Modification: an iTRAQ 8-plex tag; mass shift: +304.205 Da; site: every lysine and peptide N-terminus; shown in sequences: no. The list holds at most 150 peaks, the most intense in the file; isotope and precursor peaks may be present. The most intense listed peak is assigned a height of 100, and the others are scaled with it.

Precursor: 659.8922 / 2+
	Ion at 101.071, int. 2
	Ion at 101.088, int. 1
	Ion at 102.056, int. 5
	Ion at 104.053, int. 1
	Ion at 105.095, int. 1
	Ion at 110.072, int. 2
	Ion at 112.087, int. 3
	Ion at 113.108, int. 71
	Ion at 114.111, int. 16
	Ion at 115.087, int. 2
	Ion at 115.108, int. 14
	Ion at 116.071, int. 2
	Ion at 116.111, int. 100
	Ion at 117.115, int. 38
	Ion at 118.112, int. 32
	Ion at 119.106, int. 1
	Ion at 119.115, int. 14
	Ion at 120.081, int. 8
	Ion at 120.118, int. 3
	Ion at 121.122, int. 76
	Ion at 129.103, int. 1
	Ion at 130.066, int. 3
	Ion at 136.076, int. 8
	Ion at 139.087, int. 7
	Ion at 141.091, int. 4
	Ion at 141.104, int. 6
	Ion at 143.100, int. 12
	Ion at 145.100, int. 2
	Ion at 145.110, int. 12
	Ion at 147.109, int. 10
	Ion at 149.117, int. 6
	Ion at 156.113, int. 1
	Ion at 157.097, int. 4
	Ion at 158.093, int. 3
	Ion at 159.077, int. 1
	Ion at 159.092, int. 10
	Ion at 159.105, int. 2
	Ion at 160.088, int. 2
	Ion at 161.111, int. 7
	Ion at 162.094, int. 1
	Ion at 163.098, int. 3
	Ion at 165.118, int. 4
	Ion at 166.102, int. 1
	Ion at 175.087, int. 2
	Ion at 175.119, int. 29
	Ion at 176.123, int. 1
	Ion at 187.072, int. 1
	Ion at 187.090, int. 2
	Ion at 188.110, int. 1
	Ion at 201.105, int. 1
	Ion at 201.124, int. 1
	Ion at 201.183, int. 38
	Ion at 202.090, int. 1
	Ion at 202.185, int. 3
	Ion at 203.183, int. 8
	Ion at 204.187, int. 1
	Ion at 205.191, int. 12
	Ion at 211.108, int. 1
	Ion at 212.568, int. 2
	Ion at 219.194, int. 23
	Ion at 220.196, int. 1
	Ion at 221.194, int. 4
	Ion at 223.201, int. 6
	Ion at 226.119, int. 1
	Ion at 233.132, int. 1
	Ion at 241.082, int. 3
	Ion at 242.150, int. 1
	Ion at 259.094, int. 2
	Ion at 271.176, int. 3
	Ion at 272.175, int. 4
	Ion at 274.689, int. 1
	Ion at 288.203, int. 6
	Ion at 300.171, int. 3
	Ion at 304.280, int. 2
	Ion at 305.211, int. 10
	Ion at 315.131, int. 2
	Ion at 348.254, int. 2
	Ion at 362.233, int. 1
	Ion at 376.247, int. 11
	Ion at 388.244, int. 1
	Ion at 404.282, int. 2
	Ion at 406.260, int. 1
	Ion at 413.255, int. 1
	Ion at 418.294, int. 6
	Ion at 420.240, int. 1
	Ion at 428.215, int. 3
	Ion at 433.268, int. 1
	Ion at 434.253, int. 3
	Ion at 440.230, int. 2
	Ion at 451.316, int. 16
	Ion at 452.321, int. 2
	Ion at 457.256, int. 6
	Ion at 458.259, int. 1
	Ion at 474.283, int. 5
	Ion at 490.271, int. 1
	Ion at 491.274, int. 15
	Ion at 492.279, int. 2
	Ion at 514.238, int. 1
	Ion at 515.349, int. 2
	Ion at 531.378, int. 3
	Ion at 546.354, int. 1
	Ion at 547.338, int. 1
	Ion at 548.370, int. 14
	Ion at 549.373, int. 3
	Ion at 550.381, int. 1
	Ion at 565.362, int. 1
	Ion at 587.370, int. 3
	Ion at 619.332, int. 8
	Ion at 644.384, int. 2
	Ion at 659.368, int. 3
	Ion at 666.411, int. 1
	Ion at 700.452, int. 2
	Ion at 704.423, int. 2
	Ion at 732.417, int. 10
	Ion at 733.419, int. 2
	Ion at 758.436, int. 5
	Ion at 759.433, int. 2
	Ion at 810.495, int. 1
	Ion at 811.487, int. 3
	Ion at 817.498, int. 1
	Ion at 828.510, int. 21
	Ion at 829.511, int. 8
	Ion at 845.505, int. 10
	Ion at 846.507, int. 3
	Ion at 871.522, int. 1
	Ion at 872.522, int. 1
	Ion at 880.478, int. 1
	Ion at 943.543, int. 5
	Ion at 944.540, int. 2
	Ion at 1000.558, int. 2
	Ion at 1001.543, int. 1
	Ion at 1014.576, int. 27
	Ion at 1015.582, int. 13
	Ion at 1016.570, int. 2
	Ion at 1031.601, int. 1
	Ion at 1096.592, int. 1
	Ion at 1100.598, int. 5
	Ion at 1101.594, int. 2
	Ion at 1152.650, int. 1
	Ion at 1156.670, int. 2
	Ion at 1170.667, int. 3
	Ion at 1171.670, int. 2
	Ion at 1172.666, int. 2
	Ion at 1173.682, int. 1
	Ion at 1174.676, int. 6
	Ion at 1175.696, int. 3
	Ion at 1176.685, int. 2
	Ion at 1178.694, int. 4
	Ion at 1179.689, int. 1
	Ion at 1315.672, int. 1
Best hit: ADQLIWLR
Estimated probability: 99%
Theoretical neutral mass: 1317.7712 Da; Precursor mass error: -1.0 ppm; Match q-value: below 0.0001; Neutral mass: 1317.770 Da
Assignments:
reporter ion	116.11
reporter ion	121.12
reporter ion	113.11
reporter ion	117.12
reporter ion	118.11
y1	175.12
b6-NH3	1014.58
y6	828.51
reporter ion	114.11
b2	491.27
reporter ion	119.12
reporter ion	115.11
b6-NH3 M+1	1015.58
b1	376.25
imm(W)	159.09
cleaved tag	305.21
b4	732.42
b5	845.51
b3	619.33
y6 M+1	829.51
y2	288.20
y3-NH3	457.26
y7	943.54
y3	474.28
y2-NH3	271.18
reporter ion	120.12
y1-NH3	158.09
b5 M+1	846.51
y4	587.37
y6-NH3	811.49
imm(R-NH3)	112.09
b2 M+1	492.28
b4 M+1	733.42
a4	704.42
y5	700.45
y7 M+1	944.54
a1	348.25
imm(Q)	101.07
b6	1031.60
reporter ion	119.11
internal-LIW	413.26
y3-NH3 M+1	458.26
y1 M+1	176.12
Looks chimeric with: PLENLEEEGLPK/3 at m/z 659.38, with y1 451.32, b2 515.35, y2 548.37, b4 758.44, b5 871.52, b6 1000.56, b9 1315.67

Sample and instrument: Species: Acanthochromis polyacanthus. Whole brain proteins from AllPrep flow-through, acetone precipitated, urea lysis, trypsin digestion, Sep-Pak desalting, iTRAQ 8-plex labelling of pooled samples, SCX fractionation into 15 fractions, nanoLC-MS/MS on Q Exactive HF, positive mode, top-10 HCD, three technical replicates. Experimental condition: material: whole brain; time: juvenile, 5 weeks old; extract: protein, tryptic peptides, SCX fractionated; mixed channels: control and elevated CO2 (short-term, long-term, inter-generational) for sensitive and tolerant parental phenotypes. Digestion was done with trypsin. For these measurements the instrument was Q Exactive HF.